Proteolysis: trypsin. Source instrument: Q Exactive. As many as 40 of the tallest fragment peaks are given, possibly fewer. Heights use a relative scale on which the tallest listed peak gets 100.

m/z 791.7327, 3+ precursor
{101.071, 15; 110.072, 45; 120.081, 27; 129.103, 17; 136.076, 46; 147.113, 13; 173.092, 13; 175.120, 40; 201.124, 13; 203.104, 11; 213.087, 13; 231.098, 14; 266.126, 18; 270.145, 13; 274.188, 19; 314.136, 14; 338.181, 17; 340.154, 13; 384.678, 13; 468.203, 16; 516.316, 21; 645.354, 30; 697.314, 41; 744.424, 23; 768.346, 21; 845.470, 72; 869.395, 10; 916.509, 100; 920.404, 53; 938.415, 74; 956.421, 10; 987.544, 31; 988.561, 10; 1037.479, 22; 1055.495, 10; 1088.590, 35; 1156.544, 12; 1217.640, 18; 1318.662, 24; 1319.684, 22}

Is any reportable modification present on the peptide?
No reportable modification.

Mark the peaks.
101.071,immonium Q
110.072,immonium H
173.092,int. AT
175.120,y1
201.124,int. VT
203.104,int. TE-CO
213.087,int. TE-H2O
231.098,int. TE
266.126,b2
274.188,y2
340.154,b6-H2O^2
384.678,b7^2
468.203,b4
516.316,y4
645.354,y5
697.314,b6
744.424,y6
768.346,b7
845.470,y7
869.395,b8
916.509,y8
938.415,b9-H2O
956.421,b9
987.544,y9
1037.479,b10-H2O
1055.495,b10
1088.590,y10
1156.544,b11
1217.640,y11

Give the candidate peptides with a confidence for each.
HQAMTQATSVTETAATVEEIVR - 99%